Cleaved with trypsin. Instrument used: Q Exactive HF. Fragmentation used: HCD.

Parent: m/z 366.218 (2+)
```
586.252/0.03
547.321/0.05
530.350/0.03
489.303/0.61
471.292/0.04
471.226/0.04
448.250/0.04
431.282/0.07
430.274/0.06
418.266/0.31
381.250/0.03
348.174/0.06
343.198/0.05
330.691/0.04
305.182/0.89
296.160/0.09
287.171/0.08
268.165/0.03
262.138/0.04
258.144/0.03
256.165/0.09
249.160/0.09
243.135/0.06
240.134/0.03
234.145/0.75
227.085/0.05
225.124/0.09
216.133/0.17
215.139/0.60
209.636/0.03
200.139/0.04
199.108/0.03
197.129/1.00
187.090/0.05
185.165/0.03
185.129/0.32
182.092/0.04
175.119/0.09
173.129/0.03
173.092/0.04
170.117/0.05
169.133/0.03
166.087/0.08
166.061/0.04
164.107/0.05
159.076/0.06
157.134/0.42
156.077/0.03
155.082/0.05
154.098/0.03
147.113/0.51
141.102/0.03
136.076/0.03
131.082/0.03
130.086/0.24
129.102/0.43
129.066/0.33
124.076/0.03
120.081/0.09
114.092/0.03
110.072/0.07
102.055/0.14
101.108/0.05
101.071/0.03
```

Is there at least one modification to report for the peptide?
Negative.

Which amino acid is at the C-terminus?
Lysine (K)

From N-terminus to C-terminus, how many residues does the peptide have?
Length: 7 residues.

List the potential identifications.
EIALASK
Confidence in the match: probable

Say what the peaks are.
{"101.108": "K immonium", "102.055": "a1", "129.102": "y1-H2O", "130.086": "y1-NH3", "131.082": "internal-AS-CO", "147.113": "y1", "157.134": "internal-IA-CO", "159.076": "internal-AS", "185.129": "internal-IA", "209.636": "y4^2", "215.139": "a2", "216.133": "y2-H2O", "225.124": "b2-H2O", "234.145": "y2", "243.135": "b2", "256.165": "internal-ALA", "287.171": "y3-H2O", "296.160": "b3-H2O", "305.182": "y3", "343.198": "internal-ALAS", "418.266": "y4", "471.292": "y5-H2O", "489.303": "y5"}

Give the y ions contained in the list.
y1, y2, y3, y4 and y5.

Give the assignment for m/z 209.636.
The ion at m/z 209.636 is y4^2, corresponding to the last 4 residues (LASK), charge 2+.

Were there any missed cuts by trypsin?
Count: 0.

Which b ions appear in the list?
b2.